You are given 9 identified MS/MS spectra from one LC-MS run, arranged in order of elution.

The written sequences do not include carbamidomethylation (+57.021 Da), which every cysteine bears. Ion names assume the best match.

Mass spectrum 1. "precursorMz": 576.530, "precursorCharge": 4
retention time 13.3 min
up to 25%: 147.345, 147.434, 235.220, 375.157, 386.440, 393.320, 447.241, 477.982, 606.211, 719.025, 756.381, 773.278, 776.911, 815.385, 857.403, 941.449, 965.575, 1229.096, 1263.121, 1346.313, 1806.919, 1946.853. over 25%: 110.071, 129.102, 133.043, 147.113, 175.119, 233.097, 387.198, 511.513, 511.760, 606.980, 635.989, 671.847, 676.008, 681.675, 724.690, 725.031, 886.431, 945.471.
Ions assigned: imm(H) = 110.071, y1 = 175.119, a2 = 233.097, y3 = 387.198, y16³⁺ = 606.980, y17³⁺ = 635.989, y18³⁺ = 681.675, y19³⁺ = 724.690, y19³⁺+i = 725.031
Possible peptides:
  MEHSPQRPPRTEPTGSQPDR, 0.90
Matched intensity: 39%

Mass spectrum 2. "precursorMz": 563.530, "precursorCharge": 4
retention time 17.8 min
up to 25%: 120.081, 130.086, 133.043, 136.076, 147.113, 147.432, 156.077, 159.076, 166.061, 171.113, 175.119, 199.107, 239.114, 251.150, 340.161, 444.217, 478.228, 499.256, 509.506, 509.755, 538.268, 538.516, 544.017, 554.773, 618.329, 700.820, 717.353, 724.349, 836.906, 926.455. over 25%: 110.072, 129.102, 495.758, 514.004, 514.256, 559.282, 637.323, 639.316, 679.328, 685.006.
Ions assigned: imm(H) = 110.072, imm(F) = 120.081, a2 = 171.113, y1 = 175.119, b2 = 199.107, y8²⁺ = 495.758, y18⁴⁺ = 514.004, y18⁴⁺+i = 514.256, b10²⁺ = 538.268, y5 = 618.329, y11²⁺ = 637.323, y17³⁺ = 639.316, y18³⁺ = 685.006, y19³⁺ = 717.353, y13²⁺ = 724.349, y15²⁺ = 836.906
Possible peptides:
  TPHSRPQSSPADRESPFQAR, 0.99
Matched intensity: 60%

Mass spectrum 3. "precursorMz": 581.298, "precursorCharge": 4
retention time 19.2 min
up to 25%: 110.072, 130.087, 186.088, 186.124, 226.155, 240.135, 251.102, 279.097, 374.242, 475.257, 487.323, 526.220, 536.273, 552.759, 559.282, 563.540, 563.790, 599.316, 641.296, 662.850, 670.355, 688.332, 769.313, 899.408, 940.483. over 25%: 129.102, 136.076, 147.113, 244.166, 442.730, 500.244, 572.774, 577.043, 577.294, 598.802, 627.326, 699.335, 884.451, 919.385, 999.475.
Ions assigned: imm(H) = 110.072, y1-H2O = 129.102, y1-NH3 = 130.087, y1 = 147.113, b2 = 186.088, y4²⁺ = 244.166, y3 = 374.242, y12³⁺ = 475.257, y4 = 487.323, y19⁴⁺ = 563.540, b10²⁺ = 563.790, precursor-NH3⁴⁺ = 577.043, precursor-NH3⁴⁺+i = 577.294, y10²⁺ = 598.802, y16³⁺ = 627.326, y11²⁺ = 662.850, b18³⁺ = 688.332, b8 = 899.408, y16²⁺ = 940.483
Possible peptides:
  ANEKPTEEVKTENNNHINLK, 0.90
Matched intensity: 50%

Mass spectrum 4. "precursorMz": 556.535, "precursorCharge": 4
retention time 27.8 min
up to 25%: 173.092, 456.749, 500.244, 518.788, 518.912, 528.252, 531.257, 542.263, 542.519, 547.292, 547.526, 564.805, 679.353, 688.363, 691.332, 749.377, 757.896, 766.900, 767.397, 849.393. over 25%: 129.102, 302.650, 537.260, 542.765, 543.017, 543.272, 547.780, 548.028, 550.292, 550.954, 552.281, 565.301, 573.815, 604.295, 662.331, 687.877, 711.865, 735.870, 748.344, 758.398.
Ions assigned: y1-H2O = 129.102, y6²⁺ = 302.650, precursor-NH3⁴⁺ = 552.281, b9-H2O²⁺ = 564.805, b9-NH3²⁺ = 565.301, b9²⁺ = 573.815, y6 = 604.295, b11-NH3²⁺ = 679.353, b11²⁺ = 687.877, y7 = 691.332, y8 = 748.344, b13-H2O²⁺ = 757.896, b13-NH3²⁺ = 758.398, b13²⁺ = 766.900, b13²⁺+i = 767.397, y9 = 849.393
Possible peptides:
  QKQPRPWPQLDTGSPESSGK, 0.90
Matched intensity: 43%

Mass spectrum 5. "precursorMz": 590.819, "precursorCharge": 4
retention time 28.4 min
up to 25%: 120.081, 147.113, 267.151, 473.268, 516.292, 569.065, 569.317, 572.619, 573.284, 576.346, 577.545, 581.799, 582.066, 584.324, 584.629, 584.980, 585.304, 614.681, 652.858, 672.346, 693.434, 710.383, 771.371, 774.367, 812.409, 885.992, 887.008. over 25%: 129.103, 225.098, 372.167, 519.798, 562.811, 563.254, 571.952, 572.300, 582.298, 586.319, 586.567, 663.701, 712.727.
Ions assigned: imm(F) = 120.081, y1-H2O = 129.103, y1 = 147.113, b2 = 225.098, b3 = 372.167, y12³⁺ = 473.268, y19⁴⁺ = 569.065, y19⁴⁺+i = 569.317, y10²⁺ = 584.324, precursor-H2O⁴⁺ = 586.319, precursor-NH3⁴⁺ = 586.567, y16³⁺ = 614.681, y11²⁺ = 652.858, y17³⁺ = 663.701, y6 = 710.383, y18³⁺ = 712.727, y15²⁺ = 885.992
Possible peptides:
  SHFFAPQKIHTVEKPHELSK, 0.90
Matched intensity: 54%

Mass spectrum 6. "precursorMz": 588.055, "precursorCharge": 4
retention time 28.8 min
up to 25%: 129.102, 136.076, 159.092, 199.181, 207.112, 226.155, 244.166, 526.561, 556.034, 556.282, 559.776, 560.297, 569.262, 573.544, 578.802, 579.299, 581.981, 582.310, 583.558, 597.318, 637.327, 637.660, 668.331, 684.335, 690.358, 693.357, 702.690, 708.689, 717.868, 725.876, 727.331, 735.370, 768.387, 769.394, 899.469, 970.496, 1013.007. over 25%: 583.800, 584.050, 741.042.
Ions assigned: y1-H2O = 129.102, imm(Y) = 136.076, imm(W) = 159.092, b2 = 226.155, y2 = 244.166, y19⁴⁺ = 556.034, y19⁴⁺+i = 556.282, precursor-H2O⁴⁺ = 583.558, precursor-NH3⁴⁺ = 583.800, precursor-NH3⁴⁺+i = 584.050, b11²⁺ = 597.318, y16³⁺ = 637.327, y16³⁺+i = 637.660, y5 = 684.335, b12²⁺ = 690.358, b18³⁺ = 702.690, y18³⁺ = 708.689, b13²⁺ = 725.876, y19³⁺ = 741.042, b14²⁺ = 769.394, y7 = 899.469, y8 = 970.496
Possible peptides:
  KPVDGTRPDNLWASKNYYPK, 0.99
Matched intensity: 81%

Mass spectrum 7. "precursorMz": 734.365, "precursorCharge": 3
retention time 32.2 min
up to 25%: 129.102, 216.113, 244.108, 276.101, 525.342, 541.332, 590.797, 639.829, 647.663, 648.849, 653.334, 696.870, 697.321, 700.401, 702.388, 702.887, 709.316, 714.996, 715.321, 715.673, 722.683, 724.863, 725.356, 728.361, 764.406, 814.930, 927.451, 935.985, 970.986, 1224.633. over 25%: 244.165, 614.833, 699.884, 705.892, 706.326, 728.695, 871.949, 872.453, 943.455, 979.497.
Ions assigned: a2 = 216.113, b2 = 244.108, y11²⁺ = 614.833, y18³⁺ = 653.334, y13²⁺ = 699.884, precursor-H2O³⁺ = 728.361, precursor-NH3³⁺ = 728.695, y14²⁺ = 764.406, y15²⁺ = 814.930, y16²⁺ = 871.949, y16²⁺+i = 872.453, y17²⁺ = 935.985, y18-NH3²⁺ = 970.986, y18²⁺ = 979.497
Possible peptides:
  GWSQNTEGLPSHRTAFSLGR, 0.90
Matched intensity: 44%

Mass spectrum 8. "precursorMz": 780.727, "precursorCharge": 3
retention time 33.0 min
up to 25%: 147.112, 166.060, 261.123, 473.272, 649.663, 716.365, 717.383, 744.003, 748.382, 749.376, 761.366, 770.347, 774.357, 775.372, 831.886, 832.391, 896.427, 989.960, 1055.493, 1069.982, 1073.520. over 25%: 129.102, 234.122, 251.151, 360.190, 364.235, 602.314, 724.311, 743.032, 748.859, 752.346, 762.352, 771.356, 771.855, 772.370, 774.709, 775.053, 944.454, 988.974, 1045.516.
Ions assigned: y1-H2O = 129.102, y1 = 147.112, b2 = 251.151, b3 = 364.235, y19³⁺ = 743.032, y13-H2O²⁺ = 774.357, precursor-NH3³⁺ = 775.053, y14²⁺ = 831.886, y14²⁺+i = 832.391, y17²⁺ = 988.974, y18²⁺ = 1045.516, y9-NH3 = 1055.493
Possible peptides:
  IHLGEKPYGCIQCGKTFFGK, 0.90
Matched intensity: 39%

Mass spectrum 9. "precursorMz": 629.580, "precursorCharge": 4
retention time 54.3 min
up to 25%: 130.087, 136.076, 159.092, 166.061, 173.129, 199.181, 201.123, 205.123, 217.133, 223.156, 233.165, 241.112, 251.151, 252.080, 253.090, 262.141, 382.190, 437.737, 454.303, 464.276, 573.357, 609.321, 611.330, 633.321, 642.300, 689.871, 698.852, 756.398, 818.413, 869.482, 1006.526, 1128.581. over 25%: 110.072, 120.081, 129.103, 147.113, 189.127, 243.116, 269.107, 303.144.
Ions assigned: imm(H) = 110.072, imm(F) = 120.081, y1-H2O = 129.103, y1-NH3 = 130.087, y1 = 147.113, int(HI-CO) = 223.156, a2 = 241.112, int(HI) = 251.151, y2 = 262.141, b2 = 269.107, b3 = 382.190, y5 = 609.321, b10²⁺ = 642.300, b11²⁺ = 698.852, y6 = 756.398, y7 = 869.482, y8 = 1006.526
Possible peptides:
  MHITQLNRECLLHLFSFLDK, 0.99
Matched intensity: 51%

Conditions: The sample: run type: standard. MS2 fragmentation method: HCD. Material: synthetic peptides.